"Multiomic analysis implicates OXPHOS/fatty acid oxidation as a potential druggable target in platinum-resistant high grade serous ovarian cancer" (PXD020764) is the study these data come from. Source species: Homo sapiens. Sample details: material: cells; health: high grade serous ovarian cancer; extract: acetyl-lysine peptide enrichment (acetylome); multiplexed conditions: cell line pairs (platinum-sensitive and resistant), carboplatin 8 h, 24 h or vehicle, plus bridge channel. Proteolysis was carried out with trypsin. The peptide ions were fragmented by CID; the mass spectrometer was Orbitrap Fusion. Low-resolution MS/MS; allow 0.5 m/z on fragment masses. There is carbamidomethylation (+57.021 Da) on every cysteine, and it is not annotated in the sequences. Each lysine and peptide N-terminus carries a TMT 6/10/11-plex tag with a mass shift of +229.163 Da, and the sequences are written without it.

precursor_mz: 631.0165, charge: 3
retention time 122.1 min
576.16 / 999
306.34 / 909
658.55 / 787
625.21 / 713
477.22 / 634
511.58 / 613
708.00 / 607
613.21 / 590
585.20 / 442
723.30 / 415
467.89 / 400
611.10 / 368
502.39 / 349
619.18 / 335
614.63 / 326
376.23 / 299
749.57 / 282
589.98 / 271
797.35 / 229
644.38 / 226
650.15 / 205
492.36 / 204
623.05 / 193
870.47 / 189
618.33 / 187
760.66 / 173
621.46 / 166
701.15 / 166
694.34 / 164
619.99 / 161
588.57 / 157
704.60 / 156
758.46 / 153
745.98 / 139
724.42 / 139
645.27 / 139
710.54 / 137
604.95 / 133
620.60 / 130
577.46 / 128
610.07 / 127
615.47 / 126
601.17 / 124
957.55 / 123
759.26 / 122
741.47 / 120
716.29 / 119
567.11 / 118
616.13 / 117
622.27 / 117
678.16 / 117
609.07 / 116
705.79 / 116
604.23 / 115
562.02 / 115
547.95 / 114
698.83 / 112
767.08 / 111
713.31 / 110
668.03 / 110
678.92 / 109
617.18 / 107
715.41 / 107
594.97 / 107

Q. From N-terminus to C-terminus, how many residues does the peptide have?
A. Its length is 11 residues.

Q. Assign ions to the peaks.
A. [(376.23, "y1"), (477.22, "y2"), (576.16, "y3"), (723.30, "y4"), (870.47, "y5"), (957.55, "y6"), (547.95, "y7(2+)"), (621.46, "y8(2+)"), (797.35, "b4"), (467.89, "b5(2+)"), (511.58, "b6(2+)"), (585.20, "b7(2+)"), (658.55, "b8(2+)"), (708.00, "b9(2+)"), (502.39, "b6-H2O(2+)"), (625.21, "precursor-H2O(3+)"), (724.42, "y4+i")]

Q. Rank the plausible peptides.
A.
1. FCLFHSFFVTK | 0.99

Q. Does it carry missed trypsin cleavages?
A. None present.

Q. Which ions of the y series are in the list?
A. y1, y2, y3, y4, y5, y6, y7 and y8.

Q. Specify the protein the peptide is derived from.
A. Myb-binding protein 1A (MYBBP1A, Q9BQG0), residues 478 to 488.